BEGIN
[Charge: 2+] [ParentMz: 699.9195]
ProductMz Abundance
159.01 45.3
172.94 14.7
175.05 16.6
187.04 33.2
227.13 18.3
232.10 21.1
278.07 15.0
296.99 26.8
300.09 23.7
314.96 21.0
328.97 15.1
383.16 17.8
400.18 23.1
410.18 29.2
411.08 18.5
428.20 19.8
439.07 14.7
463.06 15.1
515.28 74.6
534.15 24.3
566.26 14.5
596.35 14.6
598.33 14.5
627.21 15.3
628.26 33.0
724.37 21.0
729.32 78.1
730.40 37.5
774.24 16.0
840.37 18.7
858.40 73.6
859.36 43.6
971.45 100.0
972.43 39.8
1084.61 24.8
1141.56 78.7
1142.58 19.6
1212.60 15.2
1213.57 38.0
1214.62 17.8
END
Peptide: SVAGLLETIGLIGR (99%)
Formula: C62H111N17O19
Theoretical neutral mass: 1397.8242 Da
Precursor mass error: +0.2 ppm
Share of listed intensity explained: 73%
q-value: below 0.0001
Protein: ABC transporter related (Tery_0127, Q11A52)
Residues: 126-139
Species: Trichodesmium erythraeum
Residues whose order the peaks leave open: S1-V2, G10-I12
Fragment annotation:
971.45,y9
1141.56,y11
729.32,y7
515.28,y5
858.40,y8
159.01,a2
859.36,y8 isotope
972.43,y9 isotope
730.40,y7 isotope
187.04,b2
628.26,y6
410.18,b5-H2O
296.99,b4-H2O
1084.61,y10
400.18,a5
232.10,y2
314.96,b4
428.20,b5
1142.58,y11 isotope
840.37,y8-H2O
175.05,y1
1212.60,y12

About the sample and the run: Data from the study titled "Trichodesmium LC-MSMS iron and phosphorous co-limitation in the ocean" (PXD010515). The sample derives from Trichodesmium erythraeum IMS101. The proteins underwent trypsin digestion. Source instrument: Orbitrap Fusion. Fragment masses are of low resolution, good to about 0.5 m/z.